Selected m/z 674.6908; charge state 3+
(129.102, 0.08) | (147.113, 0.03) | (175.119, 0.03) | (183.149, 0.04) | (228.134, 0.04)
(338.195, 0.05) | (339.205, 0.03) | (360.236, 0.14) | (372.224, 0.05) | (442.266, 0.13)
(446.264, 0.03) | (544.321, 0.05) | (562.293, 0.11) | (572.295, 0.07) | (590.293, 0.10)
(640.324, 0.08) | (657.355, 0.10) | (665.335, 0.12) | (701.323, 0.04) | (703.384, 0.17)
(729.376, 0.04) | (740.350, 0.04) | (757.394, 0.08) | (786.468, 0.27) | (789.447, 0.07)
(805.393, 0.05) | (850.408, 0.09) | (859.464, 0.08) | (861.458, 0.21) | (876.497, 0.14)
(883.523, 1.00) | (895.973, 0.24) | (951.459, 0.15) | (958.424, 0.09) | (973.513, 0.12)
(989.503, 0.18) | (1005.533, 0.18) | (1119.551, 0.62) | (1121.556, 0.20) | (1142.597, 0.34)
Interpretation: KSVQM[Oxidation]IM[Oxidation]TSTPIGAVEGLK, probable
Chemical formula: C86H152N22O29S2
Theoretical neutral mass: 2021.0537 Da
Share of listed intensity explained: 38%
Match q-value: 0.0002
Source protein: 3-hydroxyacyl-CoA dehydrogenase (PPAR00522_LOCUS4198, A0A7S0UTE4)
Protein positions: 155-173
Observed mass: 2021.051 Da
Order taken from the database: K1-M5, S9-T10, I12-V15, E16-L18
Assignments:
mz,ion
129.10,y1-H2O
147.11,y1
228.13,internal GAV
339.21,internal PIGA
442.27,y9++
446.26,y4
572.30,b5-H2O
590.29,b5
703.38,b6
786.47,y8
850.41,b7
883.52,y9
951.46,b8

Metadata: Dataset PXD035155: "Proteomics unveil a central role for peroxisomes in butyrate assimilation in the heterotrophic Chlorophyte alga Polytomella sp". The sample is from Polytomella sp. SAG 198.80. Cleaved with trypsin. The experiment used Q Exactive HF as its mass spectrometer.